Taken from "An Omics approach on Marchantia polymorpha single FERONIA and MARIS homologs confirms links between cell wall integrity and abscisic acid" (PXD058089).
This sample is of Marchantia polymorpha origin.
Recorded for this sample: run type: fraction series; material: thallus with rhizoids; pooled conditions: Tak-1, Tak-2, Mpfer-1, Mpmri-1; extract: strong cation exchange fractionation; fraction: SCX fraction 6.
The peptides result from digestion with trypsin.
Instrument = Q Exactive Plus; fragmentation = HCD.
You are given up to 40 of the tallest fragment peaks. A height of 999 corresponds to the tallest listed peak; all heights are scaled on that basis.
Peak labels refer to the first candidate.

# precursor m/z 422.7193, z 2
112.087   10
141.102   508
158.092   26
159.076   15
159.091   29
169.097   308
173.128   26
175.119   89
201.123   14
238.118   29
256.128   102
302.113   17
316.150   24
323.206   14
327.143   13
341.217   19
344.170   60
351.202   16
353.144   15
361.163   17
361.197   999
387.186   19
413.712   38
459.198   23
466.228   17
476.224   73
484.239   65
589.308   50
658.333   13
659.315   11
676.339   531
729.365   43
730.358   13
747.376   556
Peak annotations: y1 = 175.119, y2 = 361.197, y3 = 476.224, y4 = 589.308, y5 = 676.339, y6 = 747.376, b2 = 169.097, b3 = 256.128, b5 = 484.239, y1-NH3 = 158.092, y2-NH3 = 344.170, y3-NH3 = 459.198, y5-H2O = 658.333, y5-NH3 = 659.315, y6-H2O = 729.365, b3-H2O = 238.118, b4-H2O = 351.202, b5-H2O = 466.228, a2 = 141.102, prec-H2O^2 = 413.712, int. AS = 159.076, int. SI-CO = 173.128, int. SI = 201.123, int. DW = 302.113, int. SID = 316.150, int. ASID = 387.186, Imm-R-NH3 = 112.087, Imm-W = 159.091
Likeliest peptide: PASIDWR
Probability: 99%
Also possible: nothing close
Calculated monoisotopic mass: 843.4239 Da; Precursor mass error: +0.2 ppm; Protein's organism: Marchantia polymorpha; Neutral mass: 843.424 Da; Specificity: one end was not made by the enzyme